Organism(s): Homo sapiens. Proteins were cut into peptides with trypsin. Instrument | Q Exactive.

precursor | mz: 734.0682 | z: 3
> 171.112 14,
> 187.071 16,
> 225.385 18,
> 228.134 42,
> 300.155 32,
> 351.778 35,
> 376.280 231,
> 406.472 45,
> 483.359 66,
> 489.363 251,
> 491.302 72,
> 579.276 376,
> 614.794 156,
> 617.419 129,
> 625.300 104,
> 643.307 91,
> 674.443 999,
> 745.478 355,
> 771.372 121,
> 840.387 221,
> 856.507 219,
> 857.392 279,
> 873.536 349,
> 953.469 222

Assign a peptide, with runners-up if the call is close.
(+229.16)-GIY(+79.97)QSLEGAVQAGQLK(+229.16)
Confidence: very strong

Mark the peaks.
int AV at 171.112; int EG at 187.071; int VQ at 228.134; int LEG at 300.155; y1+ at 376.280; y2+ at 489.363; y3+ at 617.419; b3-H2O+ at 625.300; b3+ at 643.307; y4+ at 674.443; y5+ at 745.478; b4+ at 771.372; b5-H2O+ at 840.387; y6-NH3+ at 856.507; y6+ at 873.536; b6-H2O+ at 953.469